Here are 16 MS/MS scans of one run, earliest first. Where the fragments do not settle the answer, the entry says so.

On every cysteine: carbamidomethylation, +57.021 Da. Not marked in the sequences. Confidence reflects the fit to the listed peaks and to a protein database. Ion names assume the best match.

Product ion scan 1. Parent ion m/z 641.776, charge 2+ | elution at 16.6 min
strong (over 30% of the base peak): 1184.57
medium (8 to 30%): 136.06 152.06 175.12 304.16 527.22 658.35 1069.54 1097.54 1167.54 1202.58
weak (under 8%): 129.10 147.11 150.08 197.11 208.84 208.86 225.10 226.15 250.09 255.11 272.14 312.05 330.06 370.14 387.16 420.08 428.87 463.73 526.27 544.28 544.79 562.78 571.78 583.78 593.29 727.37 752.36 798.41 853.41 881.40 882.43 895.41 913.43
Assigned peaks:
175.12	y1
304.16	y2
658.35	y5
272.14	b2
387.16	b3
544.28	y4-17
727.37	y6-98
798.41	y7-98
1069.54	y9-98
255.11	b2-17
370.14	b3-17
527.22	b5-98
Call: DRDAS(ph)PKEER
Est. probability: 99%
Other possibilities: -

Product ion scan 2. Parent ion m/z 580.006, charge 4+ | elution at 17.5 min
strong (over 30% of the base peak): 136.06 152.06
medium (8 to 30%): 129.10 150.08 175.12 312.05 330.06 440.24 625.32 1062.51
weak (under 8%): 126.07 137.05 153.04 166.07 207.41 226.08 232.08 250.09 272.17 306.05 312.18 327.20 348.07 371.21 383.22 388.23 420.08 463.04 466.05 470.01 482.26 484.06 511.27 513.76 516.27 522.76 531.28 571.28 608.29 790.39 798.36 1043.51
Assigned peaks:
175.12	y1
312.18	y2
383.22	y3
440.24	y4
511.27	y5
625.32	y6
608.29	y6-17
Call: LKGNKHDDGTQS(ph)DSENAGAHR
Est. probability: 40%
Other possibilities: LKGNKHDDGTQSDS(ph)ENAGAHR [35%]; LKGNKHDDGT(ph)QSDSENAGAHR [20%]
The peaks do not settle the modification site.

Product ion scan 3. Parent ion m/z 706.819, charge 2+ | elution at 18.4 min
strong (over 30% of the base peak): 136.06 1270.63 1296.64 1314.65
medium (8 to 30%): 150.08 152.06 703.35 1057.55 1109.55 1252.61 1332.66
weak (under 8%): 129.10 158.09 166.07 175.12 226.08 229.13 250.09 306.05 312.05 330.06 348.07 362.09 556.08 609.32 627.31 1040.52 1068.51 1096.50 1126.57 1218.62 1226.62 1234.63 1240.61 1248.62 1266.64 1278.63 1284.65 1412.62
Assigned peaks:
175.12	y1
703.35	y9
1057.55	y12
158.09	y1-17
229.13	y2-17
1040.52	y12-17
1126.57	y13-98
1412.62	parent
Call: STS(ph)PTRGGGGSAAAR
Est. probability: 45%
Other possibilities: S(ph)TSPTRGGGGSAAAR [35%]; ST(ph)SPTRGGGGSAAAR [10%]
The peaks do not settle the modification site.

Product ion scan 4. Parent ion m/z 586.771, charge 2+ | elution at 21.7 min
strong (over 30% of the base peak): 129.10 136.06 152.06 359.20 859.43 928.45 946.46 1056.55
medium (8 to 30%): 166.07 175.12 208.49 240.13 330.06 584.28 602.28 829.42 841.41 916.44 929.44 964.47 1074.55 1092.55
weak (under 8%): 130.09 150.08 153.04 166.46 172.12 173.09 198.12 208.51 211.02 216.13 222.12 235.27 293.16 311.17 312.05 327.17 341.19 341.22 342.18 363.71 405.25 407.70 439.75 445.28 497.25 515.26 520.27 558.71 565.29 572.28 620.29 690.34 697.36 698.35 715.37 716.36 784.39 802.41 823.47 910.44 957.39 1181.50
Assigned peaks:
175.12	y1
359.20	y3
957.39	y9
216.13	b2
341.19	y3-18
515.26	y5-98
602.28	y6-98
715.37	y7-98
802.41	y8-98
859.43	y9-98
946.46	y10-98
198.12	b2-18
342.18	b4-18
716.36	b8-98
Call: KSGSISSS(ph)PSR
Est. probability: 75%
Other possibilities: KSGSISS(ph)SPSR [15%]
The peaks do not settle the modification site.

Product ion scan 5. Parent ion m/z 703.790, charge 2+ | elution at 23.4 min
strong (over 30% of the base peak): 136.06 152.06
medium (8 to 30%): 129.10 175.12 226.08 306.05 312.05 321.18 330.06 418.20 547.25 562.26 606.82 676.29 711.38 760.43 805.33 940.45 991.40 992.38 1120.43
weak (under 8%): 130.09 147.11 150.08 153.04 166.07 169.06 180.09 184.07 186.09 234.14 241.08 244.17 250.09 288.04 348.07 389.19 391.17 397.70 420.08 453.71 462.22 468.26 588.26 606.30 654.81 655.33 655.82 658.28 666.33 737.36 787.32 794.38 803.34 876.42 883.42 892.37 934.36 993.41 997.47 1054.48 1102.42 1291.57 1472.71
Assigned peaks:
147.11	y1
234.14	y2
321.18	y3
711.38	y7
883.42	y9
940.45	y10
997.47	y11
1054.48	y12
186.09	b2
129.10	y1-18
130.09	y1-17
562.26	y13-98(2+)
169.06	b2-17
Call: ANS(ph)GGGGDGPHVSSK
Est. probability: 90%
Other possibilities: -

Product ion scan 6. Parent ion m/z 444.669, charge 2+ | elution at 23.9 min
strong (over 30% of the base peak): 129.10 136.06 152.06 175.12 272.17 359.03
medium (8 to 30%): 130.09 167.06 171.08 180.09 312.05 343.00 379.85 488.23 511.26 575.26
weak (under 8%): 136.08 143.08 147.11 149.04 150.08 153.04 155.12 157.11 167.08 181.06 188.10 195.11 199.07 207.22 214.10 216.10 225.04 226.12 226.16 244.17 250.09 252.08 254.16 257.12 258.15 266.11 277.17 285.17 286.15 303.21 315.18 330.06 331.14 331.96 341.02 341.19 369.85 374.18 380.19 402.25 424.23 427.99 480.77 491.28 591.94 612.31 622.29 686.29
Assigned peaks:
175.12	y1
272.17	y2
216.10	b2
157.11	y1-18
254.16	y2-18
341.19	y3-98
488.23	y4-98
575.26	y5-98
199.07	b2-17
188.10	a2
Call: NTSM(ox)S(ph)PR
Est. probability: 95%
Other possibilities: -

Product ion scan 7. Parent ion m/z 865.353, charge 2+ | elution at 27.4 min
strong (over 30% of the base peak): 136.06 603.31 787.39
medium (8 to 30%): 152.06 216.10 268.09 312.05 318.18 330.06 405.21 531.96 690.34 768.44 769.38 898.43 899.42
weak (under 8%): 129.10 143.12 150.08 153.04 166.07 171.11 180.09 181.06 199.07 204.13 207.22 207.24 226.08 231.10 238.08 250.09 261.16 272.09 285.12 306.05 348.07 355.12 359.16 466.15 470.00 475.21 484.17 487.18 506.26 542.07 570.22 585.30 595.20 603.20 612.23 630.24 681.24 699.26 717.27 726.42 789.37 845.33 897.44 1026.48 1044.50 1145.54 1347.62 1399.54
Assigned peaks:
204.13	y2
261.16	y3
318.18	y4
405.21	y5
506.26	y6
603.31	y7
690.34	y8
787.39	y9
1044.50	y11
1145.54	y12
216.10	b2
129.10	y1-18
585.30	y7-18
769.38	y9-18
897.44	y10-18
898.43	y10-17
1026.48	y11-18
199.07	b2-17
285.12	b3-98
487.18	b5-98
717.27	b7-98
845.33	b8-98
231.10	internal TE
359.16	internal TEQ
Call: SQS(ph)SDTEQPSPTSGGGK
Est. probability: 85%
Other possibilities: SQSS(ph)DTEQPSPTSGGGK [15%]
The peaks do not settle the modification site.

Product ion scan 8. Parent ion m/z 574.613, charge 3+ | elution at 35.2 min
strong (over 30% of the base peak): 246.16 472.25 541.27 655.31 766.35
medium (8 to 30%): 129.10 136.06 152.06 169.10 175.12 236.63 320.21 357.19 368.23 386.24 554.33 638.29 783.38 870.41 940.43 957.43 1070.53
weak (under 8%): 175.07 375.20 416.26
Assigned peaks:
175.12	y1
246.16	y2
375.20	y3
472.25	y4
236.63	y4(2+)
129.10	b2(2+)
386.24	b3
554.33	b5
357.19	y3-18
541.27	y5-98
655.31	y6-98
783.38	y7-98
870.41	y8-98
957.43	y9-98
1070.53	y10-98
368.23	b3-18
169.10	internal PA
175.07	internal SS
Call: KKEPAISSQNS(ph)PEAR
Est. probability: 99%
Other possibilities: -

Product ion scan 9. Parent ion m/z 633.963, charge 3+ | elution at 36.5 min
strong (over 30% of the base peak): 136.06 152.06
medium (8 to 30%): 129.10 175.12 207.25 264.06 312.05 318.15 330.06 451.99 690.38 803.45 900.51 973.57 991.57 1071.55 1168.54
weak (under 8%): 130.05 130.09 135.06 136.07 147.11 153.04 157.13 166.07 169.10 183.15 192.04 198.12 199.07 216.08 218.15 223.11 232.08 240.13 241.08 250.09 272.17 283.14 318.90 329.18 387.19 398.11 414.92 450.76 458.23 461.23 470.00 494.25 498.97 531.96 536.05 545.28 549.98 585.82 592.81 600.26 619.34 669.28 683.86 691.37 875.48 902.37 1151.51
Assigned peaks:
147.11	y1
619.34	y5
690.38	y6
803.45	y7
900.51	y8
450.76	y8(2+)
130.05	b1
129.10	y1-18
130.09	y1-17
387.19	y3-17
592.81	y11-98(2+)
241.08	b2-18
600.26	b6-18
902.37	b9-98
Call: (ac)-SESGSKS(ph)SQPLASKQEK
Est. probability: 40%
Other possibilities: (ac)-SESGSKSS(ph)QPLASKQEK [35%]; (ac)-SESGS(ph)KSSQPLASKQEK [5%]
The peaks do not settle the modification site.

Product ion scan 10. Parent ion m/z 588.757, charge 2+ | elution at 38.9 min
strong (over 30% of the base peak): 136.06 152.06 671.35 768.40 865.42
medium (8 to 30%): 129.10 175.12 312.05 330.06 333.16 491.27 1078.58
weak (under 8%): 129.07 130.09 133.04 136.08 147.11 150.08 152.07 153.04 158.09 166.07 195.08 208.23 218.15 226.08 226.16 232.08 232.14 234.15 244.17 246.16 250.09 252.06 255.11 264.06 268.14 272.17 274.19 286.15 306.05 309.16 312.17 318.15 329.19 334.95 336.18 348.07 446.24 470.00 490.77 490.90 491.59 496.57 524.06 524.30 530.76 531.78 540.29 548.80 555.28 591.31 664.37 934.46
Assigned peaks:
175.12	y1
246.16	y2
446.24	y4
671.35	y6
336.18	y6(2+)
768.40	y7
158.09	y1-17
Call: GSPS(ph)PPQAEAR
Est. probability: 80%
Other possibilities: GS(ph)PSPPQAEAR [20%]
The peaks do not settle the modification site.

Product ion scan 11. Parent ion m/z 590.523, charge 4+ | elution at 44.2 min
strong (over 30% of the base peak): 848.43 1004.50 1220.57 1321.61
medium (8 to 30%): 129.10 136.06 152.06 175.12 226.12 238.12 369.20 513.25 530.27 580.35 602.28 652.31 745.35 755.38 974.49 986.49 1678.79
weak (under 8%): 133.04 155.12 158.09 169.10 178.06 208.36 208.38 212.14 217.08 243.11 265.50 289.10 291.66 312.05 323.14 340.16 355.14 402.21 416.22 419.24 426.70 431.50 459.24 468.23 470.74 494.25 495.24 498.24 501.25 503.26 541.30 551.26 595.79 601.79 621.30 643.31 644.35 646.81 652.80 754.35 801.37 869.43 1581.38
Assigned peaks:
175.12	y1
369.20	y3
498.24	y4
402.21	b3
530.27	b4
755.38	b6
869.43	b7
470.74	b8(2+)
158.09	y1-17
416.22	y7-17(2+)
459.24	y8-98(2+)
1004.50	y9-98
1220.57	y11-98
1321.61	y12-98
513.25	b4-17
426.70	b7-17(2+)
340.16	internal PQN
133.04	imm C(cam)
Call: KLCQPQNATTDSS(ph)PPREHGR
Est. probability: 98%
Other possibilities: -

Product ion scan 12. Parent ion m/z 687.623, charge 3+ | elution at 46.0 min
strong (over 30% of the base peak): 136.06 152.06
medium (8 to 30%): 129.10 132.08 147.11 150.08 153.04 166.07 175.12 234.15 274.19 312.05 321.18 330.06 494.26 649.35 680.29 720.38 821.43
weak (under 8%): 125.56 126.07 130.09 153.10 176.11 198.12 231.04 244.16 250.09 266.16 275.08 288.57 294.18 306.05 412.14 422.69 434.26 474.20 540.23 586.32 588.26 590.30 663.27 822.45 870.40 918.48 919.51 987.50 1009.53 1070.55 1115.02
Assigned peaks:
147.11	y1
234.15	y2
321.18	y3
434.26	y4
649.35	y6
720.38	y7
821.43	y8
918.48	y9
275.08	b2
412.14	b3
540.23	b4
129.10	y1-18
130.09	y1-17
987.50	y10-98
494.26	y10-98(2+)
680.29	b6-98
Call: NCHKS(ph)APTS(ph)PTATNISSK
Est. probability: 90%
Other possibilities: NCHKSAPT(ph)S(ph)PTATNISSK [5%]
The peaks do not settle the modification site.

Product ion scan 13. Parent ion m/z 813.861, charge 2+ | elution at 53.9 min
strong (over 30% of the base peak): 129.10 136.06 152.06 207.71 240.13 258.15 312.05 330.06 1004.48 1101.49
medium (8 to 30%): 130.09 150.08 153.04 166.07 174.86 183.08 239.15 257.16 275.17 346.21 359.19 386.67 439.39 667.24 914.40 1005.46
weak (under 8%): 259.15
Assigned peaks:
275.17	y2
346.21	y3
1004.48	y9
258.15	b2
359.19	b3
129.10	y1-18
130.09	y1-17
257.16	y2-18
240.13	b2-18
Call: KETPS(ph)PEMETAAQK
Est. probability: 85%
Other possibilities: -

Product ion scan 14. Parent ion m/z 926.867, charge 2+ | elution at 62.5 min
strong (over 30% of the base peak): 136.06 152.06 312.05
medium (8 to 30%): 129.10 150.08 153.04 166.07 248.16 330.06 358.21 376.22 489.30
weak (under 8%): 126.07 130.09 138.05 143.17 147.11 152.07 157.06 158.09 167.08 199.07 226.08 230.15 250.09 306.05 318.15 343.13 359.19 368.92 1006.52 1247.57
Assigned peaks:
147.11	y1
248.16	y2
376.22	y3
489.30	y4
1006.52	y9
129.10	y1-18
130.09	y1-17
230.15	y2-18
358.21	y3-18
359.19	y3-17
1247.57	y12-98
343.13	b4-18
Call: DSGTM(ox)GS(ph)DSDESVIQTK
Est. probability: 55%
Other possibilities: DSGT(ph)M(ox)GSDSDESVIQTK [15%]; DS(ph)GTM(ox)GSDSDESVIQTK [5%]; DSGTM(ox)GSDSDES(ph)VIQTK [5%]
The peaks do not settle the modification site.

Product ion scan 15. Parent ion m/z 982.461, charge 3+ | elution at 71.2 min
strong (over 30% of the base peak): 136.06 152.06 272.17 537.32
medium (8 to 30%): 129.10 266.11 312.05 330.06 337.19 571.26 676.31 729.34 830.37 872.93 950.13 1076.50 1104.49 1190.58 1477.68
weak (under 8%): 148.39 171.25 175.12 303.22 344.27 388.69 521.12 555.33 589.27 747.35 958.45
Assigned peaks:
175.12	y1
272.17	y2
266.11	b3
589.27	b6
676.31	b7
747.35	b8
1104.49	b11
537.32	y5-98
571.26	b6-18
729.34	b8-18
830.37	b9-18
958.45	b10-18
Call: (pyro)-QGPVSHSATQQPVTADKQQSHDPVS(ph)PR
Est. probability: 85%
Other possibilities: -

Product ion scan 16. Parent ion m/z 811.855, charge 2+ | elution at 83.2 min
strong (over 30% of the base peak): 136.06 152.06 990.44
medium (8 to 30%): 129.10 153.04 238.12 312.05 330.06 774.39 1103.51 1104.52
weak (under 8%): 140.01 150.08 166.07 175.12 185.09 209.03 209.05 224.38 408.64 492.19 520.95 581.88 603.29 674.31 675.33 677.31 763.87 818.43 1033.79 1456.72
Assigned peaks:
175.12	y1
603.29	y6
674.31	y7
990.44	y10
1103.51	y11
185.09	b2
Call: SPS(ph)PAIGCVAGADANR
Est. probability: 75%
Other possibilities: S(ph)PSPAIGCVAGADANR [15%]
The peaks do not settle the modification site.

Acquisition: This sample is of Mus musculus origin. The study asks which substrates the alternative p38 kinases p38γ and p38δ phosphorylate in LPS-stimulated macrophages, using mice expressing kinase-inactive p38γ and lacking p38δ (KIKO), double knockout mice and wild type. Peritoneal macrophages, unstimulated or LPS-stimulated, were compared by phosphoproteomics in triplicate. Peptides were produced with trypsin as the protease. Spectra from Q Exactive HF.